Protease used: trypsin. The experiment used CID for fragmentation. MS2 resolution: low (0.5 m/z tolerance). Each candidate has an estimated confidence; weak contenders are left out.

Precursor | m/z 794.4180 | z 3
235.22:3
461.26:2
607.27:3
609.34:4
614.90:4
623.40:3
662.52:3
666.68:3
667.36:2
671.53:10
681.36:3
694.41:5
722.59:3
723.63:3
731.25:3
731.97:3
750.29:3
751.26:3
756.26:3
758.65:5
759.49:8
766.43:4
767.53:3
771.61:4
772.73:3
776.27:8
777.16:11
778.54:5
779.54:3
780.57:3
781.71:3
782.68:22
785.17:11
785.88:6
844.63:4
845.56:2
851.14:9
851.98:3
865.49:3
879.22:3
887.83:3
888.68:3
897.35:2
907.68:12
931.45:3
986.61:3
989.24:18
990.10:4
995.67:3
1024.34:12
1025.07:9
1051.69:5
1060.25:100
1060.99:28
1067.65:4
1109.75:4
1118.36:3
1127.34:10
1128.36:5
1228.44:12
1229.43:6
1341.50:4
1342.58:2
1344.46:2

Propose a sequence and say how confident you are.
1. YVAAYLLAALSGNNSPSADDLKK | 99%

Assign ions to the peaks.
776.27 [y7] | 623.40 [y12++] | 723.63 [y14++ +LS] | 851.14 [y17++ +LAA] | 907.68 [y18++ +L] | 989.24 [y19++ +Y] | 1024.34 [y20++ +A] | 1060.25 [y21++ +A] | 681.36 [b6] | 865.49 [b8 +LA] | 671.53 [y6-H2O] | 1228.44 [y12-NH3] | 235.22 [a2] | 1229.43 [y12-NH3 M+1]

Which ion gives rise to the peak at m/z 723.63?
The ion y14++ accounts for m/z 723.63: the last 14 residues (LSGNNSPSADDLKK), charge 2+.